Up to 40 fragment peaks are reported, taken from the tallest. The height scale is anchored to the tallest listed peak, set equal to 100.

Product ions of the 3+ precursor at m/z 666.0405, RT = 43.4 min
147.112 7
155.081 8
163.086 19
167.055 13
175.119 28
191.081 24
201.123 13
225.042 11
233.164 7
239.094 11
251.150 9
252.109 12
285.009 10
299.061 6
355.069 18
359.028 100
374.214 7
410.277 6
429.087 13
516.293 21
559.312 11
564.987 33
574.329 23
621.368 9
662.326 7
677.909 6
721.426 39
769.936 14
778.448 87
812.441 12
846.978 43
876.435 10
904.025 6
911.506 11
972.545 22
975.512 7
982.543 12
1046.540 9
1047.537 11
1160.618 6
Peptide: (carb)-FLHNSILRPSLQASTLR 0.99
Modified residues: carbamylation on the N-terminus
Formula: C88H146N28O25
Theoretical neutral mass: 1995.1014 Da
Bond coverage: 8 of 16
Protein match: Glutathione hydrolase 5 proenzyme (GGT5, P36269)
Residues: 183-199
Protein's organism: Homo sapiens
Precursor neutral mass: 1995.100 Da
What each peak is:
m/z 163.09: a1
m/z 175.12: y1
m/z 191.08: b1
m/z 201.12: internal SI
m/z 251.15: internal LH
m/z 252.11: internal HN
m/z 564.99: y15³⁺
m/z 621.37: y11²⁺
m/z 677.91: y12²⁺
m/z 721.43: y13²⁺
m/z 769.94: y14-NH3²⁺
m/z 778.45: y14²⁺
m/z 846.98: y15²⁺
m/z 911.51: b16²⁺
m/z 972.55: y9

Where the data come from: In terms of species, the sample is from Homo sapiens. Sample conditions: material: lung tissue; clinical group: lung squamous cell carcinoma tumor; method: label-free LC-MS/MS, Q Exactive, basic reversed-phase fractionation; fraction: bRPLC fraction 02. The digest was prepared with trypsin. How were the ions fragmented? By HCD.